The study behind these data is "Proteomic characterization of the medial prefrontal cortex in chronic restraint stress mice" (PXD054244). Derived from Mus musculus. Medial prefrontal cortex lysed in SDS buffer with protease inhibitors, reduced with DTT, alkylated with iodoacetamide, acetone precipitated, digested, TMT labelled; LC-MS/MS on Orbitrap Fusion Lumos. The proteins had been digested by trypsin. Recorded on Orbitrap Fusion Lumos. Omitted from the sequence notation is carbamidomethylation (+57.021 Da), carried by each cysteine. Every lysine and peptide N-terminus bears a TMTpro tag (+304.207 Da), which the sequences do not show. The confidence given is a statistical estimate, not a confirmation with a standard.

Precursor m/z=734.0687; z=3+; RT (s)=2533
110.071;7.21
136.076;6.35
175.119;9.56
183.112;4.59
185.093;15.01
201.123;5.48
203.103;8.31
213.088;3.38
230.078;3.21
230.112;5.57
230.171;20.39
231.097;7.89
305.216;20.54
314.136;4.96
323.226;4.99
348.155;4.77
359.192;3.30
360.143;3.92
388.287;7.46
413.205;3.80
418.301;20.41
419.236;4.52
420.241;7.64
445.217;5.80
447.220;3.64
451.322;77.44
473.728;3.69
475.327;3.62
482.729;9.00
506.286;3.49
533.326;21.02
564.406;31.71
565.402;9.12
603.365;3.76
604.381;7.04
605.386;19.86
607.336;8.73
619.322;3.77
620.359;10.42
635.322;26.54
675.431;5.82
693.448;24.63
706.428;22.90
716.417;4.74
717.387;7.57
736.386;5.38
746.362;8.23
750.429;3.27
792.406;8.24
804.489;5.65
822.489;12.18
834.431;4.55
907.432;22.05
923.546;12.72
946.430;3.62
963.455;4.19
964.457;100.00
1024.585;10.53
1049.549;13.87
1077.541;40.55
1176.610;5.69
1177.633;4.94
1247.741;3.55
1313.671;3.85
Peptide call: IDSDGDGLVTTEELK
How sure: 99%
Mods: only the fixed ones; Formula: C82[13C]14H160N18[15N]4O35; Theoretical neutral mass: 2199.1768 Da; Intensity explained: 65%; Backbone bonds with an ion: 13 of 14; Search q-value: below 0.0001; Source protein: Reticulocalbin-1 (Rcn1, Q05186); Position in protein: 85-99; Protein's organism: Mus musculus; Neutral mass: 2199.184 Da; Order not fixed by the main ion series: D4-G5
Assigned peaks:
| m/z | ion |
|---|---|
| 183.11 | internal VT-18 |
| 185.09 | internal TT-18 |
| 201.12 | internal VT |
| 203.10 | internal TT |
| 213.09 | internal TE-18 |
| 230.08 | internal GDG |
| 231.10 | internal TE |
| 305.22 | intact tag |
| 360.14 | internal TEE |
| 418.30 | b1 |
| 451.32 | y1 |
| 533.33 | b2 |
| 564.41 | y2 |
| 620.36 | b3 |
| 675.43 | y3-18 |
| 693.45 | y3 |
| 792.41 | b5 |
| 804.49 | y4-18 |
| 822.49 | y4 |
| 834.43 | y13^2+ |
| 907.43 | b6 |
| 923.55 | y5 |
| 964.46 | b7 |
| 1024.59 | y6 |
| 1049.55 | a8 |
| 1077.54 | b8 |
| 1176.61 | b9 |